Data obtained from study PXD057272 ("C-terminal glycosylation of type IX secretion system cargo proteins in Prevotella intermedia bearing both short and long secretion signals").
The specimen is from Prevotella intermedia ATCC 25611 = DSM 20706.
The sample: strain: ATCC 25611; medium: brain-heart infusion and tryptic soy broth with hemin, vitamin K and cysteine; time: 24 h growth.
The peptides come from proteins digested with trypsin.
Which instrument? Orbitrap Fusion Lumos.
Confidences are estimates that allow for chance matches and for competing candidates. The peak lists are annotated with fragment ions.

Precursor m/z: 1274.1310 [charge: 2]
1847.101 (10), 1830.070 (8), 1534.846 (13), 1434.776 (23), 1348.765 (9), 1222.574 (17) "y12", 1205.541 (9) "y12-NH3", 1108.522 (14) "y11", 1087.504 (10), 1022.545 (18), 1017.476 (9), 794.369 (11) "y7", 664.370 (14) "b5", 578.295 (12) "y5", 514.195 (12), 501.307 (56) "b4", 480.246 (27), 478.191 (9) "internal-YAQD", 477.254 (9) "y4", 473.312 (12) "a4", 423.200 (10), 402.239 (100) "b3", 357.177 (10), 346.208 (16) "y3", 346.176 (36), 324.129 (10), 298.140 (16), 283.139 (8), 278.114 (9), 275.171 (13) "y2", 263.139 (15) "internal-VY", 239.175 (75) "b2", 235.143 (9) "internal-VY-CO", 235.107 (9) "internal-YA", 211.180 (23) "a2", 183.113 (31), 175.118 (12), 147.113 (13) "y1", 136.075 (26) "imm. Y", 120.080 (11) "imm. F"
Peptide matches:
1) [+26.0157]-LVYVYAQDFTVNGGSLSETMAQK | 0.90
Calculated mass: 2546.2363 Da; Error: +4.4 ppm; Matched intensity: 63%; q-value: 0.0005; Observed mass: 2546.247 Da; Residues the ladder does not order: L1-V2, A6-V11, G13-L16, S17-E18